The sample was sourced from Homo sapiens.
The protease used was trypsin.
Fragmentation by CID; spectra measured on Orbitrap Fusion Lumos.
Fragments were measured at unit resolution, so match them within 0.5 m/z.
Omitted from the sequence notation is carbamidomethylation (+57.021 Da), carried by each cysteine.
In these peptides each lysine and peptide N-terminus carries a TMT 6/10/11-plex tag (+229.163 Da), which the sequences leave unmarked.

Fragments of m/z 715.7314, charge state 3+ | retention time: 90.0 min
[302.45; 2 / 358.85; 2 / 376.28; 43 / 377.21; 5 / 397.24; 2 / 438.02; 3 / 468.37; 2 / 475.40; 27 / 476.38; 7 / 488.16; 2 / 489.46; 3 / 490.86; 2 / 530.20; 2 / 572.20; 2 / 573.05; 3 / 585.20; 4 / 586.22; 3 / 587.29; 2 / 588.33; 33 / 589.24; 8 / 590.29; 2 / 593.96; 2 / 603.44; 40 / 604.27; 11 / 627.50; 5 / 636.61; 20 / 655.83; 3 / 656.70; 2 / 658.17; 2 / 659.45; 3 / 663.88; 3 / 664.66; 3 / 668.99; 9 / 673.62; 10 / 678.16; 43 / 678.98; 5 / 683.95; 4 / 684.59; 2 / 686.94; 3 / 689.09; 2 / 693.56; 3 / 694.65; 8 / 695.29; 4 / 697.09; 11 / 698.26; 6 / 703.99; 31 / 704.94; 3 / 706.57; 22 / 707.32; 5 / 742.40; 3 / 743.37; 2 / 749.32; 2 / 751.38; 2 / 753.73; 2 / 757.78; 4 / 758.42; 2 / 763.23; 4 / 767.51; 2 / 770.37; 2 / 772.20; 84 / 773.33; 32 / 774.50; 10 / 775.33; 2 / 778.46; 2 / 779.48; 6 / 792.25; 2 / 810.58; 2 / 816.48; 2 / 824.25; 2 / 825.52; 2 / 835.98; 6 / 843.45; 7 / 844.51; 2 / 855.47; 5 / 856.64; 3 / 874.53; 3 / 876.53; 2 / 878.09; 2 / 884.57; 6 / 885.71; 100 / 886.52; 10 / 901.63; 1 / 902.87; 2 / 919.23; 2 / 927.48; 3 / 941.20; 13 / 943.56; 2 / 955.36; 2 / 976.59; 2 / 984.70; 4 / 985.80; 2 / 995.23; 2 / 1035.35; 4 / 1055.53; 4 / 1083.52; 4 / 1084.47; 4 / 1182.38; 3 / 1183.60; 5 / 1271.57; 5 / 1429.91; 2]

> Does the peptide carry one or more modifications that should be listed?
No, none.

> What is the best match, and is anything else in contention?
DSGVPGLEADTTGIQVK 0.99

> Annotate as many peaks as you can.
y1 at 376.28 | y2 at 475.40 | y3 at 603.44 | y6 at 874.53 | y13^2+ at 779.48 | b4 at 588.33 | b6 at 742.40 | b7 at 855.47 | b9 at 1055.53 | b11 at 1271.57 | b11^2+ at 636.61 | b12^2+ at 686.94 | b14^2+ at 772.20 | b15^2+ at 835.98 | b16^2+ at 885.71 | b12-18^2+ at 678.16 | b13-18^2+ at 706.57 | y1 isotope at 377.21 | y2 isotope at 476.38 | b4 isotope at 589.24 | y3 isotope at 604.27

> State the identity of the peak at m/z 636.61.
m/z: 636.61 | Ion: b11^2+ | Description: the first 11 residues (DSGVPGLEADT), charge 2+